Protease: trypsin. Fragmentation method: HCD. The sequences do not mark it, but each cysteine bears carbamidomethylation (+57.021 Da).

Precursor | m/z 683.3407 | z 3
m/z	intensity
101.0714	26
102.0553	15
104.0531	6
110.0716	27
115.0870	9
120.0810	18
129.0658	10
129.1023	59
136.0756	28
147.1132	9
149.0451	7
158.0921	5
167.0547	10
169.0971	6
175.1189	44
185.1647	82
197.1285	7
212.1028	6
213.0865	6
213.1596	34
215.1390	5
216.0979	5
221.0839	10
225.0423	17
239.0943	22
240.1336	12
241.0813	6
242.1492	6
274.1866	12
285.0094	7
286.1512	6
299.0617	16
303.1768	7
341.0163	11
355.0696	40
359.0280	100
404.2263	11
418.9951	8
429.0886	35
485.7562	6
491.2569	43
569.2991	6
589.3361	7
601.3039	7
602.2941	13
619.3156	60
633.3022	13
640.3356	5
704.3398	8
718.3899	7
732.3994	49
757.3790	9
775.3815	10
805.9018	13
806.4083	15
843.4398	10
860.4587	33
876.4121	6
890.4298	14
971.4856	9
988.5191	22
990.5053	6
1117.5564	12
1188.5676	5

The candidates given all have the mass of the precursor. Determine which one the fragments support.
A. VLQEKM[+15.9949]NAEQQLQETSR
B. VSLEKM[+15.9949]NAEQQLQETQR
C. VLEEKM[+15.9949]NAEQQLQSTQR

Best fit: C

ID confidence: 0.99
Peak identities:
175.1189  y1
303.1768  y2
404.2263  y3
491.2569  y4
619.3156  y5
732.3994  y6
860.4587  y7
988.5191  y8
1117.5564  y9
213.1596  b2
158.0921  y1-17
286.1512  y2-17
601.3039  y5-18
602.2941  y5-17
843.4398  y7-17
971.4856  y8-17
485.7562  y8-18^2
185.1647  a2
216.0979  internal QS
242.1492  internal QL
101.0714  immonium Q
102.0553  immonium E
104.0531  immonium M